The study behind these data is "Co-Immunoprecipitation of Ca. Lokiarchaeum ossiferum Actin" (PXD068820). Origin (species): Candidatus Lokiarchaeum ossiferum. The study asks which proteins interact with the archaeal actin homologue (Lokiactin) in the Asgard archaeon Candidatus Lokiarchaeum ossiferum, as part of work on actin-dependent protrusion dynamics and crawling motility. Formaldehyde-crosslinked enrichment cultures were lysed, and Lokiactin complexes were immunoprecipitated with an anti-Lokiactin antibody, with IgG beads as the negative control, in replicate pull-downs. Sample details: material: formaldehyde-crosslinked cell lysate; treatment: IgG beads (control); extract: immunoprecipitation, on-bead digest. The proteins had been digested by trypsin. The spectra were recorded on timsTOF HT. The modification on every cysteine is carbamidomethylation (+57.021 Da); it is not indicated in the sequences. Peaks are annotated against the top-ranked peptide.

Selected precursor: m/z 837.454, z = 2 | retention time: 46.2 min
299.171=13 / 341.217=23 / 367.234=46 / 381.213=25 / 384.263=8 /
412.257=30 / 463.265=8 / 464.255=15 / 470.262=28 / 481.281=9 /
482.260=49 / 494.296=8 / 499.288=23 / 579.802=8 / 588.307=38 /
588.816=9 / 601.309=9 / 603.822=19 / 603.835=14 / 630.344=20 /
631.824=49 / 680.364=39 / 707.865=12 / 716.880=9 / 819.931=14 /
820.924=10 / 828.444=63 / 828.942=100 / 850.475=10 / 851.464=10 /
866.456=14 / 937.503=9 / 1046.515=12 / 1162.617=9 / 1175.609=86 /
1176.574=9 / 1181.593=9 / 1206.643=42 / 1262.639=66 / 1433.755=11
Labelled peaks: {"y3": 381.213, "y4": 494.296, "y6": 680.364, "y8": 850.475, "y11": 1175.609, "y11++": 588.307, "y12": 1262.639, "y12++": 631.824, "y14++": 716.880, "b3": 299.171, "b4": 412.257, "b5": 499.288, "y14-H2O++": 707.865, "b5-H2O": 481.281, "b5-NH3": 482.260, "a4": 384.263, "p-H2O++": 828.444, "p-NH3++": 828.942}
Best candidate: QLGISPNNGLGELYAK
Probability: 99%
Molecular formula: C74H120N20O24
Share of listed intensity explained: 65%
Backbone bonds with an ion: 8 of 15
Source protein: Isocitrate dehydrogenase (NADP(+)) (NEF87_000071, A0ABY6HMJ4)
Protein positions: 292-307
Protein's organism: Candidatus Lokiarchaeum